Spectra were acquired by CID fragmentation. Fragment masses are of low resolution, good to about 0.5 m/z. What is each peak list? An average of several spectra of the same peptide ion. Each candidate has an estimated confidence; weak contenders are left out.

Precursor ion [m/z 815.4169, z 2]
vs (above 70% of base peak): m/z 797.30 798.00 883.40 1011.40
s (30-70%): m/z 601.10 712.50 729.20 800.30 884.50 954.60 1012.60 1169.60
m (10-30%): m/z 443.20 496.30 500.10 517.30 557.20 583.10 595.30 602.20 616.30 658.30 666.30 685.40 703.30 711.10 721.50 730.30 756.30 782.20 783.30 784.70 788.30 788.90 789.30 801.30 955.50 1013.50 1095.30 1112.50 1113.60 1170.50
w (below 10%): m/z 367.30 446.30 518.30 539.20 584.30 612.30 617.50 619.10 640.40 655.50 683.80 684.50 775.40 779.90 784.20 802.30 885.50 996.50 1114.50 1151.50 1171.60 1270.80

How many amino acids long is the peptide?
Residues: 19.

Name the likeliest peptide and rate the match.
GMGGGTGTGAAPVVAEVAK
Confidence: 0.99

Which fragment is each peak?
443.20 = b6-H2O | 446.30 = y4 | 500.10 = b7-H2O | 517.30 = y5 | 601.10 = b8-H2O | 602.20 = b8-H2O isotope | 616.30 = y6 | 619.10 = b8 | 655.50 = y15-H2O^2 | 658.30 = b9-H2O | 721.50 = y17^2 | 729.20 = b10-H2O | 730.30 = b10-H2O isotope | 800.30 = b11-H2O | 801.30 = b11-H2O isotope | 883.40 = y9 | 884.50 = y9 isotope | 954.60 = y10 | 955.50 = y10 isotope | 996.50 = b13-H2O | 1011.40 = y11 | 1012.60 = y11 isotope | 1112.50 = y12 | 1151.50 = y13-H2O | 1169.60 = y13 | 1170.50 = y13 isotope | 1270.80 = y14

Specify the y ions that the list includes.
y4, y5, y6, y9, y10, y11, y12, y13, y14 and y17.

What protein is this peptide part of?
Cell division protein FtsZ (ftsZ, P0A9A6), residues 103 to 121.